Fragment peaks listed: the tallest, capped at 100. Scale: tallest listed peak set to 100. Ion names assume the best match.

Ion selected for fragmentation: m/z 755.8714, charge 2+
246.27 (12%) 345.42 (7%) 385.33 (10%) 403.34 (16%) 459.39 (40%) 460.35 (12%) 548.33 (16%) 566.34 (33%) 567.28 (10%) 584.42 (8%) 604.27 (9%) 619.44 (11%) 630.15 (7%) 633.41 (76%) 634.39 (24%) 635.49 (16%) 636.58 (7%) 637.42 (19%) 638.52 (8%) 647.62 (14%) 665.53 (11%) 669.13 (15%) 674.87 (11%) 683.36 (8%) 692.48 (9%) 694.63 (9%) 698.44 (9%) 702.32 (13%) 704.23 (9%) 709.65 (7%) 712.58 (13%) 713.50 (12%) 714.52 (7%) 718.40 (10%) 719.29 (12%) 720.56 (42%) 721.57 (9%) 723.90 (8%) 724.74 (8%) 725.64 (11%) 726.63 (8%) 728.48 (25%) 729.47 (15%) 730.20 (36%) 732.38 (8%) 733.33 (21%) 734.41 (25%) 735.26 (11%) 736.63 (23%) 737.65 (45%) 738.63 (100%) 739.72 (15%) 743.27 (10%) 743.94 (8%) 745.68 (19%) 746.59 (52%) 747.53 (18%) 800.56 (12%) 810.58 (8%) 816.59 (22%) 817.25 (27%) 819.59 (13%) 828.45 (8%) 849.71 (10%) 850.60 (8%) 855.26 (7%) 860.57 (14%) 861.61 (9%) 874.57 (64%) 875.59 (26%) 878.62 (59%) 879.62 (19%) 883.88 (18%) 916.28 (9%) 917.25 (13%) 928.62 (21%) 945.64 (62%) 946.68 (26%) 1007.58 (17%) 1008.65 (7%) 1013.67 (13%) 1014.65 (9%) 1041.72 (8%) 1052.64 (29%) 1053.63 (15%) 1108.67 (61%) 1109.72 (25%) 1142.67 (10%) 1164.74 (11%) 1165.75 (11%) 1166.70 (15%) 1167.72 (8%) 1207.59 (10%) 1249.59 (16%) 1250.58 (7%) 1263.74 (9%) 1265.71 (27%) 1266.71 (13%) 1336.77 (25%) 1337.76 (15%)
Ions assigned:
  246.27 y2
  345.42 y3
  385.33 b4-18
  403.34 b4
  459.39 y4
  460.35 y4 13C
  548.33 b5-18
  566.34 b5
  567.28 b5 13C
  619.44 b6-18
  633.41 y5
  634.39 y5 13C
  637.42 b6
  638.52 b6 13C
  669.13 y11^2+
  712.58 y12^2+
  746.59 y6
  747.53 y6 13C
  860.57 b8-18
  861.61 b8-18 13C
  874.57 y7
  875.59 y7 13C
  878.62 b8
  879.62 b8 13C
  928.62 y8-17
  945.64 y8
  946.68 y8 13C
  1052.64 b9
  1053.63 b9 13C
  1108.67 y9
  1109.72 y9 13C
  1166.70 b10
  1167.72 b10 13C
  1265.71 b11
  1266.71 b11 13C
  1336.77 y11 or b12
ID: SSEVYAQLC[+71.0371]NVAR - 90%
Calculated monoisotopic mass: 1509.7246 Da
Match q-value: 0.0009

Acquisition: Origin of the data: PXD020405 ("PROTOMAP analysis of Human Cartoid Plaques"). The material is from Homo sapiens. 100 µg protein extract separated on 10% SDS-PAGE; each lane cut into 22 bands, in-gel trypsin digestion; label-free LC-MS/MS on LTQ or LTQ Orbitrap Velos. Sample details: material: carotid atherosclerotic plaque tissue; clinical group: carotid atherosclerosis; method: SDS-PAGE in-gel tryptic digest, label-free LC-MS/MS; fraction: gel band 2. Digest: trypsin. Frag. method: CID. Expect fragment mass errors of up to 0.5 m/z.